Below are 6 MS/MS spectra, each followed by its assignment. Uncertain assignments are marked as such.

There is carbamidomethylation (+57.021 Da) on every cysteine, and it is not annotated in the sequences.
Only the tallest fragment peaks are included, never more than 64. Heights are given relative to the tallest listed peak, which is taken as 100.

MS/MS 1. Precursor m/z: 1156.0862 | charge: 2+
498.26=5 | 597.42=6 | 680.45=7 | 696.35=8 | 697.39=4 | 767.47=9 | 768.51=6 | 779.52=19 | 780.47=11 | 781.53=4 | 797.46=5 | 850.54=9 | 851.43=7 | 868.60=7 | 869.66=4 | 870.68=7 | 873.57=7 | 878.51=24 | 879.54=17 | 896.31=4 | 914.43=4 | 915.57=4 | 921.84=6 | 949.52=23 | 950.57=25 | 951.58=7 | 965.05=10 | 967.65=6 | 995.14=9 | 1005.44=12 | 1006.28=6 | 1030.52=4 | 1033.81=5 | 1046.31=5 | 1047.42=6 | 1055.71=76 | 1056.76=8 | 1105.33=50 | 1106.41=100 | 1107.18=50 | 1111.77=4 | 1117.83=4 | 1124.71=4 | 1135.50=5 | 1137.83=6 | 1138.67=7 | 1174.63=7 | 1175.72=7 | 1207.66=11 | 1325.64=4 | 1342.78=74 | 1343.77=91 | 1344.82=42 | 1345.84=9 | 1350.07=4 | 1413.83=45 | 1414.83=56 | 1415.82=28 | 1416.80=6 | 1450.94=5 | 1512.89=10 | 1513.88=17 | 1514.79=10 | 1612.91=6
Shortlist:
#1 TVPAEAEVVAPAGQQQTETVQR with an M+2 precursor [0.55]
#2 TVPAEAEVVAPAGQQ(deam)QTETVQR with an M+1 precursor [0.10]
#3 TVPAEAEVVAPAGQQQ(deam)TETVQR with an M+1 precursor [0.10]
#4 TVPAEAEVVAPAGQ(deam)QQTETVQR with an M+1 precursor [0.05]
Ions assigned (first sequence): 498.26 b5, 680.45 b7-H2O, 779.52 b8-H2O, 780.47 b8-H2O isotope, 797.46 b8, 868.60 a9, 878.51 b9-H2O, 879.54 b9-H2O isotope, 949.52 b10-H2O, 950.57 b10-NH3, 951.58 b10-NH3 isotope, 967.65 b10, 1135.50 b12, 1325.64 y12-NH3, 1342.78 y12, 1413.83 y13, 1512.89 y14

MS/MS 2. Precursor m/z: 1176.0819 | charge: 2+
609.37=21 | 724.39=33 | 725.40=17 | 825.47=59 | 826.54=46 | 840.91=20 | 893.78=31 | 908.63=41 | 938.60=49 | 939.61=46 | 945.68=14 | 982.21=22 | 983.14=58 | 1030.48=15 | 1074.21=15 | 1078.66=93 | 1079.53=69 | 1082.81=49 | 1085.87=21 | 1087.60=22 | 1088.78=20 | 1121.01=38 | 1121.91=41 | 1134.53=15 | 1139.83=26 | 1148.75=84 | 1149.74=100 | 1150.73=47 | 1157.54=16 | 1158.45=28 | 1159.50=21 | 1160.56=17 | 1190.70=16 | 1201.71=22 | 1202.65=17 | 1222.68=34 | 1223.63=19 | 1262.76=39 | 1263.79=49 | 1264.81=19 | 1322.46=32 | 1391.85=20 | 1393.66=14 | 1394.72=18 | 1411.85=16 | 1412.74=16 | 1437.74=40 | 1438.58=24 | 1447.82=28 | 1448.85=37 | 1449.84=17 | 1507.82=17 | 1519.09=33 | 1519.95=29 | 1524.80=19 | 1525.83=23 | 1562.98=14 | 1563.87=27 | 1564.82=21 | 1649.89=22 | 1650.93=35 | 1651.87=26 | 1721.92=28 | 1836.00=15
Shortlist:
#1 SVSQLNASDGQN(deam)PILTDYVATR with an M+1 precursor [0.50]
#2 SVSQLNASDGQNPILTDYVATR with an M+2 precursor [0.30]
#3 SVSQLNASDGQ(deam)NPILTDYVATR with an M+1 precursor [0.05]
Source protein: Mitogen-activated protein kinase (CHLRE_13g607300v5, A0A2K3D1L5)
Ions assigned (first sequence): 609.37 y5, 724.39 y6, 725.40 y6 isotope, 825.47 y7, 938.60 y8, 1082.81 y20^2+, 1087.60 b11, 1148.75 y10, 1202.65 b12, 1263.79 y11, 1264.81 y11 isotope, 1391.85 y12, 1394.72 b14-H2O, 1448.85 y13, 1449.84 y13 isotope, 1507.82 b15-H2O, 1525.83 b15, 1563.87 y14, 1564.82 y14 isotope, 1650.93 y15, 1651.87 y15 isotope, 1721.92 y16, 1836.00 y17

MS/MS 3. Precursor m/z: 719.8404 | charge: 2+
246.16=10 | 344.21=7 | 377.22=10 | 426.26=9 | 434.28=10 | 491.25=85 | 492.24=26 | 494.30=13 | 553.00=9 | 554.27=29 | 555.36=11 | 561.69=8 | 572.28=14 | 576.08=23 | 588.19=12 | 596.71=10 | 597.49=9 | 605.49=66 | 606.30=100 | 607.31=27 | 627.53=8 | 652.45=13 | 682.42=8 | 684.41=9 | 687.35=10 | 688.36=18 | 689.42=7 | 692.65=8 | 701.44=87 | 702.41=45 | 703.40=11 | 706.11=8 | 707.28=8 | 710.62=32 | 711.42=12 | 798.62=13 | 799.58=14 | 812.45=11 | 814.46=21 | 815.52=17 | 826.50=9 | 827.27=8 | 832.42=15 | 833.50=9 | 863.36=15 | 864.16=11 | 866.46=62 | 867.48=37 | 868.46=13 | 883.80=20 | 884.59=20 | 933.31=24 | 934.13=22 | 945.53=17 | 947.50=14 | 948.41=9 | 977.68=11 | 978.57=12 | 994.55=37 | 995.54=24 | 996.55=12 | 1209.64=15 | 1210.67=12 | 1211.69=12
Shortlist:
#1 EVSQQFLDGGMAR with an M+1 precursor [0.99]
Elemental formula: C60H96N18O21S
Source protein: Uncharacterized protein (CHLRE_16g695050v5, A0A2K3CS97)
Ions assigned: 246.16 y2, 377.22 y3, 426.26 b4-H2O, 434.28 y4, 491.25 y5, 492.24 y5 isotope, 554.27 b5-H2O, 561.69 y10^2+, 572.28 b5, 605.49 y11^2+, 606.30 y6, 607.31 y6 isotope, 710.62 parent-H2O^2+, 814.46 b7-H2O, 832.42 b7, 833.50 b7 isotope, 866.46 y8, 867.48 y8 isotope, 947.50 b8, 948.41 b8 isotope, 994.55 y9, 995.54 y9 isotope, 1209.64 y11, 1210.67 y11 isotope

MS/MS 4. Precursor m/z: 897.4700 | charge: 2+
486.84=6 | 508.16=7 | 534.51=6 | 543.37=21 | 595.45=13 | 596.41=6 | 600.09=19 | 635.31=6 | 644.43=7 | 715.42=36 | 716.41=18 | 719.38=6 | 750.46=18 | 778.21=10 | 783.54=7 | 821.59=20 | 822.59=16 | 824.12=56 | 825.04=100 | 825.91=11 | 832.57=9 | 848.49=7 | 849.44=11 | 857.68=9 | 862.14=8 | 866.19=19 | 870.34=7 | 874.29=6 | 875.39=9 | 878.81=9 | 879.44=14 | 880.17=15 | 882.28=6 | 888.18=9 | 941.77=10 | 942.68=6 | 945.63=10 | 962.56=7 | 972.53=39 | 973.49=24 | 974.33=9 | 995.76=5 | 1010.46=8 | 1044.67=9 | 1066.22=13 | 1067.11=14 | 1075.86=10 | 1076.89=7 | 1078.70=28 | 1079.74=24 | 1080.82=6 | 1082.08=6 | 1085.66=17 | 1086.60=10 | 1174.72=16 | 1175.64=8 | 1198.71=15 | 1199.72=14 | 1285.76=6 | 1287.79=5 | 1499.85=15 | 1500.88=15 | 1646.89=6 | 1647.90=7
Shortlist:
#1 GGLRDTDAADLLSTLFK with an M+1 precursor [0.99]
Elemental formula: C78H129N21O27
Source protein: acetyl-CoA C-acyltransferase (CHLRE_17g723650v5, A8J6J6)
Ions assigned: 486.84 b10^2+, 543.37 b11^2+, 595.45 y5, 596.41 y5 isotope, 600.09 b12^2+, 715.42 b7, 716.41 b7 isotope, 750.46 b15^2+, 783.54 y14^2+, 821.59 y7, 824.12 b16^2+, 888.18 parent-H2O^2+, 972.53 b10, 973.49 b10 isotope, 1078.70 y10, 1079.74 y10 isotope, 1085.66 b11, 1086.60 b11 isotope, 1198.71 b12, 1199.72 b12 isotope, 1285.76 b13, 1499.85 b15, 1500.88 b15 isotope, 1646.89 b16, 1647.90 b16 isotope

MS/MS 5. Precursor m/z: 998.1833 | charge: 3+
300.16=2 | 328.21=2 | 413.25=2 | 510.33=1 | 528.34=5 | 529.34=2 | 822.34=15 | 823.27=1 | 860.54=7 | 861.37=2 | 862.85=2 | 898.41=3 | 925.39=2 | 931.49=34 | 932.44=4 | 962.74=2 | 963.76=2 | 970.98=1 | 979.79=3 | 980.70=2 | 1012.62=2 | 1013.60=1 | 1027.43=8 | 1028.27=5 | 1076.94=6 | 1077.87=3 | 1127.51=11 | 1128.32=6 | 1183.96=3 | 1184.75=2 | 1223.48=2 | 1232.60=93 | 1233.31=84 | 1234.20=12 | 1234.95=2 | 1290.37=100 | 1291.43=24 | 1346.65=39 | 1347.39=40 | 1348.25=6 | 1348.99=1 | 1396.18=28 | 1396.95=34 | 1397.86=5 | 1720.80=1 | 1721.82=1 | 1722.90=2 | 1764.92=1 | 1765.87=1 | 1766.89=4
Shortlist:
#1 TVVLDPITVEEAIDALEAVGHSFYVFR with an M+2 precursor [0.90]
Elemental formula: C138H212N32O42
Source protein: Sigma 54 modulation/S30EA ribosomal protein C-terminal domain-containing protein (CHLRE_05g237450v5, A0A2K3DSW0)
Ions assigned: 300.16 b3, 413.25 b4, 528.34 b5, 529.34 b5 isotope, 931.49 b18-H2O^2+, 962.74 y17^2+, 1027.43 y18^2+, 1076.94 y19^2+, 1127.51 y20^2+, 1183.96 y21^2+, 1232.60 y22^2+, 1346.65 y24^2+, 1396.18 y25^2+

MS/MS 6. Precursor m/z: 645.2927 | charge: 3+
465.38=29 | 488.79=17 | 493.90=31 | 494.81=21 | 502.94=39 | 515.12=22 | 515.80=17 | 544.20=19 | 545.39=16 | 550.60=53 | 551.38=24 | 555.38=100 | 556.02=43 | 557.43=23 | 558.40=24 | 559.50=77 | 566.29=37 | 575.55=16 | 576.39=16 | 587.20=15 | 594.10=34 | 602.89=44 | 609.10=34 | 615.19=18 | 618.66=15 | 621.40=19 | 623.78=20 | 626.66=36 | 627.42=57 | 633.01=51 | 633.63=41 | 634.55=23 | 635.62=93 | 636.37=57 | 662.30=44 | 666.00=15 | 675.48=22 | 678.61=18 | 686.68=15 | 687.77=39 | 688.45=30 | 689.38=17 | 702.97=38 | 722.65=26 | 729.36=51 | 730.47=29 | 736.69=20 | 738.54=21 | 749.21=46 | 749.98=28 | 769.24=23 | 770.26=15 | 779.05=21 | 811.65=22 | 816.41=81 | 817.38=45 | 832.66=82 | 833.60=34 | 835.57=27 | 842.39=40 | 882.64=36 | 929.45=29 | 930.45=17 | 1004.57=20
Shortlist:
#1 DADRDLNGFLSYDEFR with an M+1 precursor [0.65]
Ions assigned: 465.38 y7^2+, 502.94 b9^2+, 559.50 b10^2+, 566.29 y4, 602.89 b11^2+, 729.36 y5, 730.47 y5 isotope, 738.54 y12^2+, 816.41 y6, 817.38 y6 isotope, 929.45 y7, 930.45 y7 isotope, 1004.57 b9

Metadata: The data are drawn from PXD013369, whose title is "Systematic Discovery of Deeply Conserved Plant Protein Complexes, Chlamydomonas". The specimen is from Chlamydomonas reinhardtii. Sample conditions: run type: fraction series; strain: UTEX 2337 (cell wall-less); material: whole cells; extract: nuclear extract (CelLytic PN kit); method: size exclusion fractionation (BioSep-SEC-s4000), Orbitrap Fusion; fraction: 34. The peptides come from proteins digested with trypsin. Low-resolution MS/MS; allow 0.5 m/z on fragment masses.